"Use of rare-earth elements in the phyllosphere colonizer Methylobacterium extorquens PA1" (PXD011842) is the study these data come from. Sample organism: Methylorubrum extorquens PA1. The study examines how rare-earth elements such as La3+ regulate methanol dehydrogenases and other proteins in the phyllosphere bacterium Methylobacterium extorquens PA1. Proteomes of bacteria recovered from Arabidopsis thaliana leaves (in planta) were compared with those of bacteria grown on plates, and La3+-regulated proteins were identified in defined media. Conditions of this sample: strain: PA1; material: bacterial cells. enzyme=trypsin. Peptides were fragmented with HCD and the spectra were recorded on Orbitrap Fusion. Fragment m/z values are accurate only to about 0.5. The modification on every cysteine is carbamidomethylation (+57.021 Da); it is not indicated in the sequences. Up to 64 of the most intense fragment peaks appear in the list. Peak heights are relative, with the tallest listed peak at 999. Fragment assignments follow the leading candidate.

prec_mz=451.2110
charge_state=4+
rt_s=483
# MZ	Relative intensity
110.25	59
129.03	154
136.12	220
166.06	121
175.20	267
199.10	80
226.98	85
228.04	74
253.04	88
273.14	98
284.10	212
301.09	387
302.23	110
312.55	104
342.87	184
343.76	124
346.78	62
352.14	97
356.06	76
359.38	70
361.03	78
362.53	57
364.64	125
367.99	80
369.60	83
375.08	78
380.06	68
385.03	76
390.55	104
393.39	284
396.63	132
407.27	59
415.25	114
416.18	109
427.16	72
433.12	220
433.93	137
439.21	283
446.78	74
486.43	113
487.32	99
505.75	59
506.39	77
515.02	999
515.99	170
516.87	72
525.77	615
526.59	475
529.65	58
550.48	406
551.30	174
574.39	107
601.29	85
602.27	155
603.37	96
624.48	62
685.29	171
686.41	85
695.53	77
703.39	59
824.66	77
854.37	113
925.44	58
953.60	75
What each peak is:
136.12,imm(Y)
175.20,y(1)
253.04,b(2)
273.14,y(2)-NH3
352.14,b(6)++
367.99,b(3)
393.39,y(7)++
407.27,b(8)-H2O++
439.21,b(4)
486.43,y(9)++
505.75,y(10)-H2O++
515.02,y(10)++
550.48,y(11)++
601.29,y(12)++
602.27,b(5)
685.29,b(6)-H2O
686.41,b(6)-H2O iso1
703.39,b(6)
953.60,y(9)-H2O
Top hit: HDDAYTAGGEGGKRPDR, probability 0.99
Elemental formula: C73H112N26O28 | Explained intensity: 39% | Source protein: YgiQ family radical SAM protein (KEC54_26410, A0AAX3WE61) | Location: 129-145 | Taxon: Methylorubrum extorquens | Measured neutral mass: 1800.815 Da | Residues the ladder does not order: H1-D2, G9-E10, G11-D16